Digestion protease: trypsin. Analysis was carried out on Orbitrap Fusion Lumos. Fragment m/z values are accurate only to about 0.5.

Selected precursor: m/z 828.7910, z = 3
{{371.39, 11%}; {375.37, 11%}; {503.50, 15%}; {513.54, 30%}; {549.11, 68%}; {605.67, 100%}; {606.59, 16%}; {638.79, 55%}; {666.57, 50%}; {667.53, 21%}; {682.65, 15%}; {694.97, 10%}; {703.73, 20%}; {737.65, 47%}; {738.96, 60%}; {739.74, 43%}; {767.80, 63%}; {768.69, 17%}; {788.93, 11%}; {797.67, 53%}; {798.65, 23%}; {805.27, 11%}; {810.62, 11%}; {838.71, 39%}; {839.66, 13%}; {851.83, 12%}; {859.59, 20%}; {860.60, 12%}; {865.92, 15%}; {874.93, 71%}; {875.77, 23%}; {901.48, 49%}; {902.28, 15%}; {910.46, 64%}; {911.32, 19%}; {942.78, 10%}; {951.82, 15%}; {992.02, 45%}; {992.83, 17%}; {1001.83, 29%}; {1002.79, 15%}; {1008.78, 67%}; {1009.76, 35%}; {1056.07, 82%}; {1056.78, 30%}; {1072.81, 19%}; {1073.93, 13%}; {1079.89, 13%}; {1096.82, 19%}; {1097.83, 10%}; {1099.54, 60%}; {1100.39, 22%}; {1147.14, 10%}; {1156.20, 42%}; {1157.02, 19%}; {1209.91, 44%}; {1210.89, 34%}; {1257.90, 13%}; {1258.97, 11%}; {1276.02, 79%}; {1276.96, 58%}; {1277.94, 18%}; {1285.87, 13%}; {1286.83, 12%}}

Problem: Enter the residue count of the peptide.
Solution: 25 residues.

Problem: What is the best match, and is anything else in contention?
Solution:
1. RPSGVSAVEAAALPVAGLTAYQSLR (confidence 99%)

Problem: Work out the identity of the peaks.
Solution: 605.67 b13^2; 1056.07 b22^2; 1276.02 y12; 874.93 b19^2; 549.11 b12^2; 1008.78 y9; 910.46 b20^2; 767.80 b17^2; 1099.54 b23^2; 738.96 b16^2; 1276.96 y12+i; 638.79 y12^2; 666.57 y5; 737.65 y6; 992.02 b21^2; 1209.91 b13; 838.71 y7; 1009.76 y9+i; 1210.89 b13+i; 513.54 b11^2; 667.53 y5+i; 703.73 b15^2; 1072.81 y22^2; 1096.82 b12; 951.82 y8; 503.50 y4; 1257.90 y12-18; 839.66 y7+i; 1079.89 y10; 375.37 y3; 1258.97 y12-18+i; 1097.83 b12+i

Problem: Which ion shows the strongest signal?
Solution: m/z 605.67 is identified as b13^2, representing the first 13 residues (RPSGVSAVEAAAL), charge 2+.

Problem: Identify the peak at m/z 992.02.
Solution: mz=992.02; ion=b21^2; description=the first 21 residues (RPSGVSAVEAAALPVAGLTAY), charge 2+

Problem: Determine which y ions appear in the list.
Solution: y3, y4, y5, y6, y7, y8, y9, y10, y12 and y22.